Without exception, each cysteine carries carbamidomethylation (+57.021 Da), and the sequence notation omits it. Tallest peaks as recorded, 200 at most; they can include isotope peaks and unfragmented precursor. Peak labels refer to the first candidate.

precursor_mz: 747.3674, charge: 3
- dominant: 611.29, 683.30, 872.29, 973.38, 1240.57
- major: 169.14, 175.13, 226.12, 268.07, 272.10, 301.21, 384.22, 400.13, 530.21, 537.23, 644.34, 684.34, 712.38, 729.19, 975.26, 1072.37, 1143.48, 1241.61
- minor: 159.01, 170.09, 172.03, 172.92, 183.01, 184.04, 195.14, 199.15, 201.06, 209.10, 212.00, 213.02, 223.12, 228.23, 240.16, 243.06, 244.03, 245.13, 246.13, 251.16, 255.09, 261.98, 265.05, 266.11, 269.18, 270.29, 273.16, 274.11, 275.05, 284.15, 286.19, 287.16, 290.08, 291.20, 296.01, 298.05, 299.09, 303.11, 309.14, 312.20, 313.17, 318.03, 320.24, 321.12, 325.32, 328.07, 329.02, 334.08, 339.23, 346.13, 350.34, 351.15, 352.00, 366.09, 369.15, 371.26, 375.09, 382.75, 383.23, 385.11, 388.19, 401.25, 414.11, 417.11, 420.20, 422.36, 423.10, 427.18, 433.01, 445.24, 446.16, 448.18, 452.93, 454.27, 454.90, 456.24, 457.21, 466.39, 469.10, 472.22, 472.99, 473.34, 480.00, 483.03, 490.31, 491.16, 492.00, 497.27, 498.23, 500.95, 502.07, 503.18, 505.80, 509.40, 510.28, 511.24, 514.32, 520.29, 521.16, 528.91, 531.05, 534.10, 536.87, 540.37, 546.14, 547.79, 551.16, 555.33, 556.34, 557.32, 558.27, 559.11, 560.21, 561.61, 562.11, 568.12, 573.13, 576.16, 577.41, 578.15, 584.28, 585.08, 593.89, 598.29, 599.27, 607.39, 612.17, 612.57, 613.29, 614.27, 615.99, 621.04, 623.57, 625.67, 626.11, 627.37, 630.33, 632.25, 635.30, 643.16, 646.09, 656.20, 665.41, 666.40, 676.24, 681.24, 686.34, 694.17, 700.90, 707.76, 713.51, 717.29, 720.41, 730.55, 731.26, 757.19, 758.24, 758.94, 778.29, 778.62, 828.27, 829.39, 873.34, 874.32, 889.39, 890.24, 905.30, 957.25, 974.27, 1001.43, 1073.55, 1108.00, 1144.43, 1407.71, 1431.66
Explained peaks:
175.13  y1 +R
303.11  y2 +Q
400.13  y3 +P
611.29  y5 +PN
712.38  y6 +T
973.38  y8 +TC
1072.37  y9 +V
1143.48  y10 +A
1240.57  y11 +P
530.21  b5
872.29  b8 or y7
401.25  y3 iso1
531.05  b5 iso1
612.17  y5 iso1
713.51  y6 iso1
974.27  y8 iso1
1073.55  y9 iso1
1144.43  y10 iso1
1241.61  y11 iso1
Possible identities:
  ATYHGNIDKPAVTCTPNPQR	0.99
PTMs: only the fixed ones
Molecular formula: C95H150N30O31S
Calculated monoisotopic mass: 2239.0804 Da
Error: -0.0 ppm
Explained intensity: 23%
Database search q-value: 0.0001
Precursor neutral mass: 2239.080 Da

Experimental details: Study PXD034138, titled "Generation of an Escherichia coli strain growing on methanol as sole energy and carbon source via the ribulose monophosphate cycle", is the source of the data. Origin (species): Escherichia coli. Conditions of this sample: material: cells. The peptides come from proteins digested with trypsin. The instrument in this experiment was Orbitrap Fusion Lumos. Fragment masses are of low resolution, good to about 0.5 m/z.